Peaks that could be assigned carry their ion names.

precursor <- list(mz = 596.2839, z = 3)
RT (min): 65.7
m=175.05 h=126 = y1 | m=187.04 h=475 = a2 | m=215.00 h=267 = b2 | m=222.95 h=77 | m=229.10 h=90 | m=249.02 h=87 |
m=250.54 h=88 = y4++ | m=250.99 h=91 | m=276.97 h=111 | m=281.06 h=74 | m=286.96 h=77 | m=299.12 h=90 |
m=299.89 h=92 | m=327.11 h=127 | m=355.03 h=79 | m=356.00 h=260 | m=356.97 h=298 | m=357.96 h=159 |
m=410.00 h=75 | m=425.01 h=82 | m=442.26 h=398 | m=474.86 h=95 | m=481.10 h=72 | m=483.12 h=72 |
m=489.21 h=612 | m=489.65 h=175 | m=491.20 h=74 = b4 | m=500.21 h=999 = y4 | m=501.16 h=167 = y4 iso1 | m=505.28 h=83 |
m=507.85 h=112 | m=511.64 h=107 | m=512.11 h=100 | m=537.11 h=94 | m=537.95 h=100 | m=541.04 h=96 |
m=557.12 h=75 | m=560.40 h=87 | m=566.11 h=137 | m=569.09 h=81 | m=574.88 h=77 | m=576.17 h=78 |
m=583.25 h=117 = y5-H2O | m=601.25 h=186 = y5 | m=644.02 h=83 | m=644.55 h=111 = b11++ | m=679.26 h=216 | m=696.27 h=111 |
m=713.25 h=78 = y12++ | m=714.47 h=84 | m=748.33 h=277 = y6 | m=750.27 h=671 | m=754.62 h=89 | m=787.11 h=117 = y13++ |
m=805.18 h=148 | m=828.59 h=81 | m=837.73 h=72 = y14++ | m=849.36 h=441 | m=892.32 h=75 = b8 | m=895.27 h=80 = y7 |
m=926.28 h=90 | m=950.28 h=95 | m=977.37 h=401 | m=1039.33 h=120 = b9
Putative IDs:
1. LTM[Oxidation]EKGESM[Oxidation]FTPLDR (0.99)
Modified residues: oxidation on M3 and oxidation on M9; Calculated monoisotopic mass: 1785.8277 Da; Error: +1.2 ppm; Intensity explained: 33%; Cleavages seen: 9 of 14; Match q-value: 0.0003; Taxon: Cupriavidus necator

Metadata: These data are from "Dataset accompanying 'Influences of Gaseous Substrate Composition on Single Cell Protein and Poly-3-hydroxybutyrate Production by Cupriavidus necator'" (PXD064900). Sample organism: Cupriavidus necator H16. Cupriavidus necator was grown in bioreactors on different H2:CO2 gas ratios (1:1, 3:1, 8:1) to study single cell protein and PHB production. Cell pellets were sampled on days 0, 1 and 7 for label-free proteomics to compare protein expression across gas ratios and time. The enzyme used for digestion was trypsin. The mass spectrometer used for acquisition was Orbitrap Fusion Lumos. MS2 resolution: low (0.5 m/z tolerance).